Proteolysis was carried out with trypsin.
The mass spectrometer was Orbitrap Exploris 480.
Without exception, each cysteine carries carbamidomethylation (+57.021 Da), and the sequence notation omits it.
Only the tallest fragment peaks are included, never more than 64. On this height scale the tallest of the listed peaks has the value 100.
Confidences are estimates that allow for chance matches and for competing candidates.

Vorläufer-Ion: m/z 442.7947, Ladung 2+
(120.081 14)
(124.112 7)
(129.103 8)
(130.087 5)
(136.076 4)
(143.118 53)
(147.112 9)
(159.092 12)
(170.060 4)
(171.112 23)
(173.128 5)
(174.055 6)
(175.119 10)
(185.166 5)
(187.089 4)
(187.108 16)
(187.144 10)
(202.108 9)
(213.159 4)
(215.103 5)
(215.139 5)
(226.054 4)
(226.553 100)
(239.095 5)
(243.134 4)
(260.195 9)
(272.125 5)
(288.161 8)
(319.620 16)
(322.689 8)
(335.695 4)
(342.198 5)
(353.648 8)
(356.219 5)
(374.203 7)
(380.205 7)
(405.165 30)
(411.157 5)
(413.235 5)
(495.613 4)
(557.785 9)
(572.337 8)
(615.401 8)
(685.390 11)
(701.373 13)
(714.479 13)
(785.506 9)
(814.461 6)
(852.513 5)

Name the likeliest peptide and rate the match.
VAVIELLK [firm]

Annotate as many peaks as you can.
143.118 (a2+), 171.112 (b2+), 714.479 (y6+), 785.506 (y7+), 147.112 (y1+), 260.195 (y2+), 129.103 (y1-H2O+), 615.401 (y5+), 342.198 (VIE internal), 130.087 (y1-NH3+), 356.219 (IEL internal), 413.235 (AVIE internal)

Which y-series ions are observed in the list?
y1, y2, y5, y6 and y7.

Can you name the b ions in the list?
b2.